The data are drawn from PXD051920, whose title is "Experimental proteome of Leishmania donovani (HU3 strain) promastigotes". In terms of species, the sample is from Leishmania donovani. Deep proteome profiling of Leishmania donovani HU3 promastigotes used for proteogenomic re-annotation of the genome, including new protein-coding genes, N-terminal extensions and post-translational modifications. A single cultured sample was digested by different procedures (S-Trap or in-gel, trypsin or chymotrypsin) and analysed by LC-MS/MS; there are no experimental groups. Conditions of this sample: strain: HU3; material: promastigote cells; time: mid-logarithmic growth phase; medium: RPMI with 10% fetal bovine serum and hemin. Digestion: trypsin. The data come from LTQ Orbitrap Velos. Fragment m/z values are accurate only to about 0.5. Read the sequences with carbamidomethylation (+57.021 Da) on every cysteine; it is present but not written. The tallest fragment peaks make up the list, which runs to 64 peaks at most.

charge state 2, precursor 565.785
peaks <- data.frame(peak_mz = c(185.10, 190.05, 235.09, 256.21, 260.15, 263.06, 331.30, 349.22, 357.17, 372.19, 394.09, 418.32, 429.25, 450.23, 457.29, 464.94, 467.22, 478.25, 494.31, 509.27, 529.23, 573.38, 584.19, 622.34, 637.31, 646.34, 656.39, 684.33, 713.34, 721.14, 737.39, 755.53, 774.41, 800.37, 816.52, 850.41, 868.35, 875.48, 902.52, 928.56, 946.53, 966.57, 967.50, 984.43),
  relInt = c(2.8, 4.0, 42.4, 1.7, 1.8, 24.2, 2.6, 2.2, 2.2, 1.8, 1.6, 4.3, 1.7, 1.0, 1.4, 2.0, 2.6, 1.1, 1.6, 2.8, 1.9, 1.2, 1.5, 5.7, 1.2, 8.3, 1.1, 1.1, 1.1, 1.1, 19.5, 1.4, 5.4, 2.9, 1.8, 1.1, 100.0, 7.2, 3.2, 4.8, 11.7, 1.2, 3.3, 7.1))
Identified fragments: 260.15 y2, 331.30 y3, 622.34 y5, 737.39 y6, 868.35 y7, 263.06 b2, 509.27 b4, 637.31 b5, 800.37 b6, 984.43 b8, 235.09 a2
What it could be:
#1 YVMDQYALK 99%
Elemental formula: C52H79N11O15S; Calculated monoisotopic mass: 1129.5478 Da; Explained intensity: 70%; Observed mass: 1129.555 Da